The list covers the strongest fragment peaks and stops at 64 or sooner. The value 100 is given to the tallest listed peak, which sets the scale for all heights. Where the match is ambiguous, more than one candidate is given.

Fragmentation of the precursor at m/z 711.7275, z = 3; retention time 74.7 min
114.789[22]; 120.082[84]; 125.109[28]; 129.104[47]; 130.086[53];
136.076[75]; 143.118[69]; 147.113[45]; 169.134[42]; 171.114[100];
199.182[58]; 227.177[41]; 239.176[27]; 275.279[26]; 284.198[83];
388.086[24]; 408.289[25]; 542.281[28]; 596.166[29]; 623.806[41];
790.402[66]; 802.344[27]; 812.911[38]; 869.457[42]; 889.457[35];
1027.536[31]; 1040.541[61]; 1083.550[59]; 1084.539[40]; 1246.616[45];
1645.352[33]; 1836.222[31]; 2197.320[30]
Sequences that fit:
  VAIIIYTLYGHVAATAEAEK: fairly high
Precursor error: +4.2 ppm | Intensity explained: 57% | Protein: Protoplast secreted protein 2 (PST2, Q12335) | Residues: 4-23 | Stretches of unproven order: V1-A2, I4-L8, G10-H11, A13-E19
Fragment matches:
* 147.113 = y1
* 790.402 = y8
* 889.457 = y9
* 1083.550 = y11
* 542.281 = y11++
* 1246.616 = y12
* 623.806 = y12++
* 171.114 = b2
* 284.198 = b3
* 129.104 = y1-H2O
* 130.086 = y1-NH3
* 143.118 = a2
* 199.182 = internal II-CO
* 227.177 = internal II
* 136.076 = imm. Y

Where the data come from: Source species: Saccharomyces cerevisiae. The study screens AMPylated (and phosphorylated) proteins in yeast mitochondria from wild-type cells and cells lacking the SelO-family AMPylase Fmp40. Percoll-purified mitochondria from both strains were analysed label-free, alongside Trx3-myc pull-downs from both backgrounds. A role for Atp16 serine 29 modification in ATP synthase coupling was then tested with point mutants. Sample details: material: mitochondria; genotype: wild type; method: Orbitrap Exploris 480, DDA positive mode. The proteins underwent trypsin digestion. Fragmentation method: HCD.